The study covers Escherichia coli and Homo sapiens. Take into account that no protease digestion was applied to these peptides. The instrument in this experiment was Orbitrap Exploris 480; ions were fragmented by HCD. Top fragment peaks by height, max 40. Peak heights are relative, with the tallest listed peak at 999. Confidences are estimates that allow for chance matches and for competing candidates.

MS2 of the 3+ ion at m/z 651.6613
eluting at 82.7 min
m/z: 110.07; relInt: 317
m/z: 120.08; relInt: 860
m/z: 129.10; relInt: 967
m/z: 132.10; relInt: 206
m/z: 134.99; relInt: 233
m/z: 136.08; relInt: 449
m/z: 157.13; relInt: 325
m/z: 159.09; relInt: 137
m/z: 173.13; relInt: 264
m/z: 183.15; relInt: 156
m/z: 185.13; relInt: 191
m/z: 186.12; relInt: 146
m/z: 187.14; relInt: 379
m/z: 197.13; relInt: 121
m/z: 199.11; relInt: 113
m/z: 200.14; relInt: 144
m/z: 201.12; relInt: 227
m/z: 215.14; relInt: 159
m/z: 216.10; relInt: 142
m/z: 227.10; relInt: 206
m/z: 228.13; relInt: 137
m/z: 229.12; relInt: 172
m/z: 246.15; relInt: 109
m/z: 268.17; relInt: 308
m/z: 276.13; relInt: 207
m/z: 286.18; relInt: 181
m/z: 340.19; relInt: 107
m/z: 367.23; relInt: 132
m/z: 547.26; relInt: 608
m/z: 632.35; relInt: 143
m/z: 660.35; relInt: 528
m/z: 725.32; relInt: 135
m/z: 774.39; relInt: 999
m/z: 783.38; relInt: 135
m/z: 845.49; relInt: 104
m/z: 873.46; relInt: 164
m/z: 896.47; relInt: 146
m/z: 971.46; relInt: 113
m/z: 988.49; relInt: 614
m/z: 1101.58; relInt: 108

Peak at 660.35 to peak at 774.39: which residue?
gap=114.04; residue=asparagine (N); residue mass=114.04

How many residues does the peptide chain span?
It has 17 residues.

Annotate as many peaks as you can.
mz,ion
132.10,y1 +L
246.15,y2 +N
547.26,b5
660.35,b6 +L
774.39,b7 +N
873.46,b8 +V
988.49,b9 +D
1101.58,b10 +L
228.13,y2-H2O
229.12,y2-NH3
971.46,b9-NH3
632.35,a6
157.13,internal AL-CO
185.13,internal AL
187.14,internal LT-CO
197.13,internal LT-H2O
215.14,internal LT
216.10,internal TN
276.13,internal FQ
120.08,imm F

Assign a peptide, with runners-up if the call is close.
RFDGALNVDLTEFQTNL, near certain, 99%

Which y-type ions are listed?
y1 and y2.

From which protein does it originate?
Tubulin alpha-1A chain (TUBA1A, Q71U36, Homo sapiens), residues 243 to 259; the same sequence is also encoded elsewhere (other genes: 7).

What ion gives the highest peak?
m/z 774.39: b7, the first 7 residues (RFDGALN), charge 1+.

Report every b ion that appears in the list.
b5, b6, b7, b8, b9 and b10.